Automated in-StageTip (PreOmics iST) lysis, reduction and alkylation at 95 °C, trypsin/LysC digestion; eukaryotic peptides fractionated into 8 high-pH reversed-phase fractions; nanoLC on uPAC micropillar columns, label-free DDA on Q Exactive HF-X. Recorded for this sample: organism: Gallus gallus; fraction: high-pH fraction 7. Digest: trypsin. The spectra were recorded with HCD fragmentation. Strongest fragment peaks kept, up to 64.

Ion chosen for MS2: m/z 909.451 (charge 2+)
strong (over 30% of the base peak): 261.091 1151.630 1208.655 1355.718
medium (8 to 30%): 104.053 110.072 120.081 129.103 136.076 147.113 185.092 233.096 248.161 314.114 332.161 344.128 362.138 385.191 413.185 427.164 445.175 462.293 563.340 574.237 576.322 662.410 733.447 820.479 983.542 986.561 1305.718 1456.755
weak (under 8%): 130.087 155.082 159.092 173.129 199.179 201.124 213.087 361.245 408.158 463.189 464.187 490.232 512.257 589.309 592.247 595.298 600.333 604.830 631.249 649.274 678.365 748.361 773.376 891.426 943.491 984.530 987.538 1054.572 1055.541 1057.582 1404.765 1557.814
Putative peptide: METTFGPAYSAVTTITK
Estimated confidence: 99%
Mods: none; Cleavages seen: 15 of 16; Protein: E3 ubiquitin-protein ligase TRAF7 (TRAF7, F1NEH1); Location: 30-46; Organism: Gallus gallus; Precursor neutral mass: 1816.887 Da
Peaks accounted for:
1208.66,y_12
1151.63,y_11
261.09,b_2
1355.72,y_13
445.18,b_4-H2O
820.48,y_8
983.54,y_9
120.08,immonium F
563.34,y_5
233.10,a_2
136.08,immonium Y
362.14,b_3
576.32,y_11 2+
332.16,internal-PAY
104.05,immonium M
344.13,b_3-H2O
147.11,y_1
248.16,y_2
662.41,y_6
129.10,y_1-H2O
733.45,y_7
462.29,y_4
604.83,y_12 2+
1557.81,y_15
592.25,b_5-H2O
155.08,internal-GP
201.12,internal-VT
361.25,y_3
490.23,internal-PAYSA
173.13,internal-VT-CO
1054.57,y_10
463.19,b_4
130.09,y_1-NH3
678.37,y_13 2+